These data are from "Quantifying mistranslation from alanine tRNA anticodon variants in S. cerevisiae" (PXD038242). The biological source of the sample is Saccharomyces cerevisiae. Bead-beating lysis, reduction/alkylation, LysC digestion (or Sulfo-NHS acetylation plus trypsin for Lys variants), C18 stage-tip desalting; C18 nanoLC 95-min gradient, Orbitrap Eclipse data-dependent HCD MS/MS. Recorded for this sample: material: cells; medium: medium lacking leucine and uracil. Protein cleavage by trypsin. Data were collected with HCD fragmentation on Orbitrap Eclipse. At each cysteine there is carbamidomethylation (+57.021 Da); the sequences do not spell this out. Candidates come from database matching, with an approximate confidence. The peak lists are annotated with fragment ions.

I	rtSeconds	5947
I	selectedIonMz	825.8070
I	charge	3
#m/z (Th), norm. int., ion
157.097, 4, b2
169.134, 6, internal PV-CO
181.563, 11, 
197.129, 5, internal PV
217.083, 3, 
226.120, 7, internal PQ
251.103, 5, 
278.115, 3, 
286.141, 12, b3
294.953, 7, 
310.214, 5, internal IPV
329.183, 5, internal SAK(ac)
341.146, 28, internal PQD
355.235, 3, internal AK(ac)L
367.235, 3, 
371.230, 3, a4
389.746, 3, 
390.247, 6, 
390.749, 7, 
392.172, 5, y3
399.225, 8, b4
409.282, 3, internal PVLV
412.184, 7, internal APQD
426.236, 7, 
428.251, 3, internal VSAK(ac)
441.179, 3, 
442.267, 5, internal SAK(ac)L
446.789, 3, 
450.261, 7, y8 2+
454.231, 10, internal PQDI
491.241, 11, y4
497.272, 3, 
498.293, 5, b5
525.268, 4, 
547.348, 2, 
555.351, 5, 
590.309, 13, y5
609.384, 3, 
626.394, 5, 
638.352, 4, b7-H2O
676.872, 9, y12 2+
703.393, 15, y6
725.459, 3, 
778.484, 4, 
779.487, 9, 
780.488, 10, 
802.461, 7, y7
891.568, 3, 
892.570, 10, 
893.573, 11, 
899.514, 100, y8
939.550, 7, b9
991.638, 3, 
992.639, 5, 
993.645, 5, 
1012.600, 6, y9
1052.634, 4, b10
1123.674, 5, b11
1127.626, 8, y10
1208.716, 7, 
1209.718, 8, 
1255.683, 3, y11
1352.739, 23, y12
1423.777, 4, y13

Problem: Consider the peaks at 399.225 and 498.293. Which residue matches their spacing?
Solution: Peak-to-peak difference 99.068; matches valine (V), residue mass 99.068.

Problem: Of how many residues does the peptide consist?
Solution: A total of 23 residues.

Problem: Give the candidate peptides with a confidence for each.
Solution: GVEIVSAK(ac)LLAPQDIPVLVVGCR (99%)

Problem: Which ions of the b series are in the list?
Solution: b2, b3, b4, b5, b9, b10 and b11.